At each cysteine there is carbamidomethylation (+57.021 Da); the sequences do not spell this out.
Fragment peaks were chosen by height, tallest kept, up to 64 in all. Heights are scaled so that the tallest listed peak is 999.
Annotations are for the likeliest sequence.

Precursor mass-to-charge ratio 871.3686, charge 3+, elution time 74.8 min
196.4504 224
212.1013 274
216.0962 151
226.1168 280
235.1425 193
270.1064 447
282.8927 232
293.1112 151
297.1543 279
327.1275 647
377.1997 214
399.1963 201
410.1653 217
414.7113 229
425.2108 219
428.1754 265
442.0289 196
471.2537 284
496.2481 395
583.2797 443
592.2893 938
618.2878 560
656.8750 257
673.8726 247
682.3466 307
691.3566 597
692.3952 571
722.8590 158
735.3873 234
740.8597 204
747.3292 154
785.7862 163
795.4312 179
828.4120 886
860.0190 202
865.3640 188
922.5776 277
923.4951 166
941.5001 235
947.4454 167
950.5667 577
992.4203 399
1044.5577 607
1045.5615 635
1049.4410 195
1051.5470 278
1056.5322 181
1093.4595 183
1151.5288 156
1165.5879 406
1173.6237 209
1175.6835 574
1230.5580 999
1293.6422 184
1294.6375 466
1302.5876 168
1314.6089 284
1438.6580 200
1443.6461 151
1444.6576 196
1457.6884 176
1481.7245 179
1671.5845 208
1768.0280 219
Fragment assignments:
y3 377.1997
y5 592.2893
y6 691.3566
y7 828.4120
y7^2+ 414.7113
y8 941.5001
y8^2+ 471.2537
y9 1056.5322
y11 1314.6089
y12 1443.6461
y16^2+ 992.4203
y17^2+ 1049.4410
b3 212.1013
b4 327.1275
b5 428.1754
b15 1671.5845
y8-18 923.4951
b5-18 410.1653
p-18^3+ 865.3640
int. PGD 270.1064
y12 M+1 1444.6576
Assignment: GPGDTSNFDDYEEEDIHVSQTEK
Confidence: almost certain
Theoretical neutral mass: 2611.0834 Da
Intensity explained: 36%
Bond coverage: 13 of 22
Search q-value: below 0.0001
Protein: cAMP-dependent protein kinase (prkacba, A0A671YSC3)
Position in protein: 347-369
Species: Sparus aurata
Order taken from the database: G1-G3, F8-Y11, S19-Q20, T21-K23

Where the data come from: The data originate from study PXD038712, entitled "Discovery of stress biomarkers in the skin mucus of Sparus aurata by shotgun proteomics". Origin (species): Sparus aurata. The sample: material: skin mucus; treatment: repeated net-handling. The peptides come from proteins digested with trypsin. Spectrometer: Q Exactive.